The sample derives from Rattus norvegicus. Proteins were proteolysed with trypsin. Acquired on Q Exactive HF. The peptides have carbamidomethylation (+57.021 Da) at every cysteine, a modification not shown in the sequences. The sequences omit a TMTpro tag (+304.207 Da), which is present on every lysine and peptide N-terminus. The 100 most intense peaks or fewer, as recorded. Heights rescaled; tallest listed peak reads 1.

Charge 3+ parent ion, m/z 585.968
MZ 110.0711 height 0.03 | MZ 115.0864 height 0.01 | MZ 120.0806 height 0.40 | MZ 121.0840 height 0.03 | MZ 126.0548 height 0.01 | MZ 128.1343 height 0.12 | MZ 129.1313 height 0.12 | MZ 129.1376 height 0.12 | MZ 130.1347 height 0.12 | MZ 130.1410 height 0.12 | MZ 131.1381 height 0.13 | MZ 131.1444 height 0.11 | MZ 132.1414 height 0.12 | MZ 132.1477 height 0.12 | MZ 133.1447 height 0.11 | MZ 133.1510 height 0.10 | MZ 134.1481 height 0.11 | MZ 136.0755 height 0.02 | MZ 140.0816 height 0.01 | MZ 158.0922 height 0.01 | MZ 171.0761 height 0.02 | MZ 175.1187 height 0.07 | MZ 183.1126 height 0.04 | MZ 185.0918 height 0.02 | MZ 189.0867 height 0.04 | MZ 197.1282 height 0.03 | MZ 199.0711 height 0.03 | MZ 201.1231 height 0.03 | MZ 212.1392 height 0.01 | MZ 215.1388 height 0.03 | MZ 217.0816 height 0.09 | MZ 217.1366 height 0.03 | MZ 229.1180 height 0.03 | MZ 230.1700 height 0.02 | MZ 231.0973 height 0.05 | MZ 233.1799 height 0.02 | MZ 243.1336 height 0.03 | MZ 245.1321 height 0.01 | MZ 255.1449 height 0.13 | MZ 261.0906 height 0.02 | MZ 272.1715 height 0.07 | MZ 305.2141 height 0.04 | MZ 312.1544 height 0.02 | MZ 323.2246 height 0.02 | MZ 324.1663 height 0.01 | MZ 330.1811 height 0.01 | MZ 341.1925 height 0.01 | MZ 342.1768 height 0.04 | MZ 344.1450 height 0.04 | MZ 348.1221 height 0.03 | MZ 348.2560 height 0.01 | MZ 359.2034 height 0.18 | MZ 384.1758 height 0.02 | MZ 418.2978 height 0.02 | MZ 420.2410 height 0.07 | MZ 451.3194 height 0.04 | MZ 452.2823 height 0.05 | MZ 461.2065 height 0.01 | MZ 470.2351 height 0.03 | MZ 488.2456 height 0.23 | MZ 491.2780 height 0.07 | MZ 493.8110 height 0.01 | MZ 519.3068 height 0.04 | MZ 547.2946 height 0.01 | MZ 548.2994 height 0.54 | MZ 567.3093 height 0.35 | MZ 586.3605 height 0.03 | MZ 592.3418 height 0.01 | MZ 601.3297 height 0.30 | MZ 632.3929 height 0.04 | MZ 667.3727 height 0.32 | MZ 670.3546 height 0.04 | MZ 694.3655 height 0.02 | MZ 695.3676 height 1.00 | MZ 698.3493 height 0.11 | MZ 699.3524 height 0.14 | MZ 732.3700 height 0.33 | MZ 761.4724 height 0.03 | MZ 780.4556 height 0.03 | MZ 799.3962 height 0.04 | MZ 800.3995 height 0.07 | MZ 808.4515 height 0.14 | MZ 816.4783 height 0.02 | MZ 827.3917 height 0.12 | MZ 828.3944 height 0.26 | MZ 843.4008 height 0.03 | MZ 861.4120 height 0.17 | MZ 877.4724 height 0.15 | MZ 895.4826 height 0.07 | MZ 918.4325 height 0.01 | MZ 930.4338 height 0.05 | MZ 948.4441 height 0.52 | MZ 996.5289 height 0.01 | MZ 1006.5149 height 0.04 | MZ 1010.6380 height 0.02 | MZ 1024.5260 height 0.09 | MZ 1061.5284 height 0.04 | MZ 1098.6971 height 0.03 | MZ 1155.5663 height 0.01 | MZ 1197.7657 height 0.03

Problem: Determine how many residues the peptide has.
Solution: The peptide has 13 residues.

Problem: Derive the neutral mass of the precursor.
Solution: 1754.882 Da, which is the difference m/z − 1.00728 multiplied by 3.

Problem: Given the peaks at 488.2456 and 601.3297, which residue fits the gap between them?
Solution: The observed gap, 113.0841, agrees with the residue mass of leucine or isoleucine (L/I), 113.0841.

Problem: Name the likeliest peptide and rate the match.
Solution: DAGFISEMLESPR
P(correct): 99%
Close rivals: -

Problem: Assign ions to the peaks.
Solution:
  175.12 y1+
  272.17 y2+
  359.20 y3+
  488.25 y4+
  601.33 y5+
  732.37 y6+
  861.41 y7+
  948.44 y8+
  1061.53 y9+
  420.24 b1+
  491.28 b2+
  548.30 b3+
  695.37 b4+
  808.45 b5+
  895.48 b6+
  1024.53 b7+
  1155.57 b8+
  158.09 y1-NH3+
  255.14 y2-NH3+
  341.19 y3-H2O+
  342.18 y3-NH3+
  470.24 y4-H2O+
  843.40 y7-H2O+
  930.43 y8-H2O+
  877.47 b6-H2O+
  1006.51 b7-H2O+
  667.37 a4+
  780.46 a5+
  996.53 a7+
  183.11 int. IS-H2O
  185.09 int. SP
  189.09 int. SE-CO
  199.07 int. SE-H2O
  201.12 int. IS
  215.14 int. LE-CO
  217.08 int. SE
  217.14 int. ML-CO
  243.13 int. LE
  245.13 int. ML
  261.09 int. EM
  348.12 int. SEM
  461.21 int. ISEM
  120.08 Imm-F
  305.21 tag ion
  128.13 tag reporter
  129.13 tag reporter
  129.14 tag reporter
  130.13 tag reporter
  130.14 tag reporter
  131.14 tag reporter
  131.14 tag reporter
  132.14 tag reporter
  132.15 tag reporter
  133.14 tag reporter
  133.15 tag reporter
  134.15 tag reporter
  121.08 Imm-F isotope

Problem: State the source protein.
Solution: Serine/threonine-protein kinase LMTK2 (Lmtk2, D3ZBH5), residues 744 to 756.

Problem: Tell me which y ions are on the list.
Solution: y1, y2, y3, y4, y5, y6, y7, y8 and y9.